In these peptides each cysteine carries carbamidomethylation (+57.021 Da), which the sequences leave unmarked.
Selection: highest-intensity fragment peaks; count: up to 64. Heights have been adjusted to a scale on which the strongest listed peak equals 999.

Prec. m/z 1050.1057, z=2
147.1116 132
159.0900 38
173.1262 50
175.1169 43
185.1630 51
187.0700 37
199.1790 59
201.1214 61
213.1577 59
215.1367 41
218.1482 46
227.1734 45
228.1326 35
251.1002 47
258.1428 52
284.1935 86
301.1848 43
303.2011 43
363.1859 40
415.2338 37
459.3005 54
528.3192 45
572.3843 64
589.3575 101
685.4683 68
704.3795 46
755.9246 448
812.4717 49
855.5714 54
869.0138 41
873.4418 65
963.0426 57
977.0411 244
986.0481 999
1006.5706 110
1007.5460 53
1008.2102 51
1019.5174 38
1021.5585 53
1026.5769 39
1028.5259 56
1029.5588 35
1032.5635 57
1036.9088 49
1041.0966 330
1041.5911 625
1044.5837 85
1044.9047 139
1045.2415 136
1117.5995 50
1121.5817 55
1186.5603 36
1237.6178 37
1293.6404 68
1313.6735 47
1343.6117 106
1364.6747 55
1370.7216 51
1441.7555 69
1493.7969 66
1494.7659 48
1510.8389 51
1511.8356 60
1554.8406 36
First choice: VLAMILAGGRGSRLDILSEK (confidence 99%)
Modifications: none | Molecular formula: C91H163N27O27S | Calculated monoisotopic mass: 2098.1932 Da | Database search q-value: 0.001 | Precursor neutral mass: 2098.197 Da | Order not fixed by the main ion series: V1-L2, L6-R10, G11-L14, S18-E19
Labelled peaks: 147.11 y1 +K, 363.19 y3 +SE, 589.36 y5 +IL, 704.38 y6 +D, 1117.60 y10, 213.16 b2 +VL, 284.19 b3 +A, 415.23 b4 +M, 528.32 b5 +I, 1510.84 b15, 755.92 b15^2+, 812.47 b16^2+ +I, 869.01 b17^2+ +L, 977.04 b19^2+ +SE, 258.14 y2-H2O, 1370.72 y13-NH3, 1441.76 y14-NH3, 1554.84 y15-NH3, 1493.80 b15-NH3, 185.16 a2, 1041.10 p-H2O^2+, 1041.59 p-NH3^2+, 173.13 internal LS-CO, 199.18 internal IL-CO, 201.12 internal LS, 227.17 internal IL, 1511.84 b15 13C

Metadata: Proteolytic enzyme: trypsin. How were the spectra acquired? On Q Exactive Plus, using HCD.